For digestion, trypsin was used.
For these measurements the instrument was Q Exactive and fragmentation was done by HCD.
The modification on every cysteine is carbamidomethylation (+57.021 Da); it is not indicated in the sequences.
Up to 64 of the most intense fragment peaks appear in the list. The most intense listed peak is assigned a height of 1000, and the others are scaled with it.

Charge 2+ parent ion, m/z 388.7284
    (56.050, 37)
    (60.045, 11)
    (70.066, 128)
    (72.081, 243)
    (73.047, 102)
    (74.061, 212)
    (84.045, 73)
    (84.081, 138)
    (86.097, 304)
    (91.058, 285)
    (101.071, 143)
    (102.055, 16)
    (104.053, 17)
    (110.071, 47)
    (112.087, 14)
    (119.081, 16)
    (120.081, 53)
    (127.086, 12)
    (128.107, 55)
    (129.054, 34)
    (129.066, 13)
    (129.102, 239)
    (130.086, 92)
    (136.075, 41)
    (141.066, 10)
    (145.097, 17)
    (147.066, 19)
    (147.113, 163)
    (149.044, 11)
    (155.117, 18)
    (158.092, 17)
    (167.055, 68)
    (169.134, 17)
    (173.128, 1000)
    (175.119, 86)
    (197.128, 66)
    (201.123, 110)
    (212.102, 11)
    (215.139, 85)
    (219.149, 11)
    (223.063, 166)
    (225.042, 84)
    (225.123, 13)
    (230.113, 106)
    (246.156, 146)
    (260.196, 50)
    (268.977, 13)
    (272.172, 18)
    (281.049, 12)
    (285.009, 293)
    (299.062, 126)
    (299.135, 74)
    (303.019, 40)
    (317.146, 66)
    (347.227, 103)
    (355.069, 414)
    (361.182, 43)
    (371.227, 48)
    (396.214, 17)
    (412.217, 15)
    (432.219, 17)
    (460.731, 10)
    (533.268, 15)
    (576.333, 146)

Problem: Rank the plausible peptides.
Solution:
1. TVTQSLK (85%)

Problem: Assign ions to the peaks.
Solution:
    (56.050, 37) none
    (60.045, 11) S immonium
    (70.066, 128) none
    (72.081, 243) V immonium
    (73.047, 102) none
    (74.061, 212) a1
    (84.045, 73) Q-NH3 immonium
    (84.081, 138) K-NH3 immonium
    (86.097, 304) L/I immonium
    (91.058, 285) none
    (101.071, 143) Q immonium
    (102.055, 16) none
    (104.053, 17) none
    (110.071, 47) none
    (112.087, 14) none
    (119.081, 16) none
    (120.081, 53) none
    (127.086, 12) none
    (128.107, 55) none
    (129.054, 34) none
    (129.066, 13) none
    (129.102, 239) y1-H2O
    (130.086, 92) y1-NH3
    (136.075, 41) none
    (141.066, 10) none
    (145.097, 17) none
    (147.066, 19) none
    (147.113, 163) y1
    (149.044, 11) none
    (155.117, 18) none
    (158.092, 17) none
    (167.055, 68) none
    (169.134, 17) none
    (173.128, 1000) a2
    (175.119, 86) none
    (197.128, 66) none
    (201.123, 110) b2
    (212.102, 11) internal TQ-H2O
    (215.139, 85) none
    (219.149, 11) none
    (223.063, 166) none
    (225.042, 84) none
    (225.123, 13) none
    (230.113, 106) internal TQ
    (246.156, 146) none
    (260.196, 50) y2
    (268.977, 13) none
    (272.172, 18) none
    (281.049, 12) none
    (285.009, 293) none
    (299.062, 126) none
    (299.135, 74) internal TQS-H2O
    (303.019, 40) none
    (317.146, 66) internal TQS
    (347.227, 103) y3
    (355.069, 414) none
    (361.182, 43) none
    (371.227, 48) none
    (396.214, 17) none
    (412.217, 15) b4-H2O
    (432.219, 17) none
    (460.731, 10) none
    (533.268, 15) none
    (576.333, 146) y5

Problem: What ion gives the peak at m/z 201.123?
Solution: m/z 201.123 = b2; the first 2 residues (TV), charge 1+.

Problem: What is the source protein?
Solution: Tumor necrosis factor receptor superfamily member 11B (TNFRSF11B, O00300), residues 360 to 366.

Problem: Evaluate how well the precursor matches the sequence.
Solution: With a calculated m/z of 388.7293, the error comes to -2.2 ppm.